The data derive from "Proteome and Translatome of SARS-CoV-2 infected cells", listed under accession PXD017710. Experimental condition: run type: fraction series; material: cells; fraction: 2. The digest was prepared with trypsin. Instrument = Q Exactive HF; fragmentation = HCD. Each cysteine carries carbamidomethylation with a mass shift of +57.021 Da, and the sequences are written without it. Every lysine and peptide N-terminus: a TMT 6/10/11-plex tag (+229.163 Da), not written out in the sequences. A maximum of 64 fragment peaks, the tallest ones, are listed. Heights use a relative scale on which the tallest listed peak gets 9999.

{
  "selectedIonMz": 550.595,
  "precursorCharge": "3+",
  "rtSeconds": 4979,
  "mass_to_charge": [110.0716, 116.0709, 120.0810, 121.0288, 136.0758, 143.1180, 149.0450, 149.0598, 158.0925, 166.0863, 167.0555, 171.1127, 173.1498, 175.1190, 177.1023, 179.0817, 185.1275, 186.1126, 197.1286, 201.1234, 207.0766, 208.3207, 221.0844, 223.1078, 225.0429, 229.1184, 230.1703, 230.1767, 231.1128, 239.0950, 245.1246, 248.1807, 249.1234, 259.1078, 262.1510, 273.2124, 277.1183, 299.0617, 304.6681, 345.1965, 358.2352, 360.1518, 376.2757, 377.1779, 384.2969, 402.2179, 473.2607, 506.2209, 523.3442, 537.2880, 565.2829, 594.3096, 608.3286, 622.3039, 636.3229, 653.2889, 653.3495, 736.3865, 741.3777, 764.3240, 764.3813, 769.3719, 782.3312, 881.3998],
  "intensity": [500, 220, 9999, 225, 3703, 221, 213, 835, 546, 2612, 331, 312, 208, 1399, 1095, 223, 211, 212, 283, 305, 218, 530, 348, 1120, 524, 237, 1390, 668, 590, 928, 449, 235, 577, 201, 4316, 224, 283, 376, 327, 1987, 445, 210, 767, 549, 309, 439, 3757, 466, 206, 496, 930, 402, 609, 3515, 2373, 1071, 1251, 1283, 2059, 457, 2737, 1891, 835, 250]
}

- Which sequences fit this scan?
  N[Deamidated]GYGFVEFEDSR (99%)

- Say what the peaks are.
  120.0810: immonium F, 136.0758: immonium Y, 158.0925: y1-NH3, 175.1190: y1, 201.1234: internal-VE-CO, 229.1184: internal-VE, 230.1703: cleaved tag, 245.1246: y2-NH3, 249.1234: internal-EF-CO, 259.1078: internal-EF-H2O, 262.1510: y2, 277.1183: internal-EF, 345.1965: b1, 360.1518: y3-NH3, 377.1779: y3, 402.2179: b2, 506.2209: y4, 537.2880: a3, 565.2829: b3, 594.3096: a4, 622.3039: b4, 653.2889: y5, 741.3777: a5, 764.3240: y6-H2O, 769.3719: b5, 782.3312: y6, 881.3998: y7